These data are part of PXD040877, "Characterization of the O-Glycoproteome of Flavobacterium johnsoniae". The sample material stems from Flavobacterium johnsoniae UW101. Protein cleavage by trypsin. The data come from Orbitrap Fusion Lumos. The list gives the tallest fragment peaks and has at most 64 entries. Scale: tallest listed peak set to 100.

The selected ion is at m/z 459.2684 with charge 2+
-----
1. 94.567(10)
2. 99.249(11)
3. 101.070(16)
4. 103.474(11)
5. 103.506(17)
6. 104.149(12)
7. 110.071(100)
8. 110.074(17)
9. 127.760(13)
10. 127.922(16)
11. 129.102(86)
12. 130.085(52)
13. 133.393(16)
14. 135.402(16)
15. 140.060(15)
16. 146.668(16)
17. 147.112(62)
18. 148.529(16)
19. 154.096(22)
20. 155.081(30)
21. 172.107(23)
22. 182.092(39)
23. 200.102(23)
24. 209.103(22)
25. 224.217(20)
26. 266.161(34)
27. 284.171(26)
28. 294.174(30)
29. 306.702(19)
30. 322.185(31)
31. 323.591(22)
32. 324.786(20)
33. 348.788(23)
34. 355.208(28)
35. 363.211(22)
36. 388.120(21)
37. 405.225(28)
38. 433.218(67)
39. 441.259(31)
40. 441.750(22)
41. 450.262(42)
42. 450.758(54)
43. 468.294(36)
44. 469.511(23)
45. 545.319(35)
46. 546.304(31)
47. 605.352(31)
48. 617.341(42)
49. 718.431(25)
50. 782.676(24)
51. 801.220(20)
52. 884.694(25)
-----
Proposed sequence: QALHLAHK [secure, 99%]
Modifications: none; Elemental formula: C41H68N14O10; Monoisotopic mass: 916.5243 Da; Bond coverage: 6 of 7; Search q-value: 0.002; Precursor neutral mass: 916.522 Da; Stretches of unproven order: Q1-A2
Ions assigned:
-----
1. 94.567(10) = ?
2. 99.249(11) = ?
3. 101.070(16) = a1
4. 103.474(11) = ?
5. 103.506(17) = ?
6. 104.149(12) = ?
7. 110.071(100) = H immonium
8. 110.074(17) = ?
9. 127.760(13) = ?
10. 127.922(16) = ?
11. 129.102(86) = y1-H2O
12. 130.085(52) = y1-NH3
13. 133.393(16) = ?
14. 135.402(16) = ?
15. 140.060(15) = ?
16. 146.668(16) = ?
17. 147.112(62) = y1
18. 148.529(16) = ?
19. 154.096(22) = ?
20. 155.081(30) = ?
21. 172.107(23) = a2
22. 182.092(39) = b2-H2O
23. 200.102(23) = b2
24. 209.103(22) = internal AH
25. 224.217(20) = ?
26. 266.161(34) = y2-H2O
27. 284.171(26) = y2
28. 294.174(30) = ?
29. 306.702(19) = ?
30. 322.185(31) = internal ALH
31. 323.591(22) = ?
32. 324.786(20) = ?
33. 348.788(23) = ?
34. 355.208(28) = y3
35. 363.211(22) = ?
36. 388.120(21) = ?
37. 405.225(28) = ?
38. 433.218(67) = b4-NH3
39. 441.259(31) = ?
40. 441.750(22) = ?
41. 450.262(42) = p-H2O++
42. 450.758(54) = p-NH3++
43. 468.294(36) = y4
44. 469.511(23) = ?
45. 545.319(35) = b5-H2O
46. 546.304(31) = b5-NH3
47. 605.352(31) = y5
48. 617.341(42) = b6-NH3
49. 718.431(25) = y6
50. 782.676(24) = ?
51. 801.220(20) = ?
52. 884.694(25) = ?
-----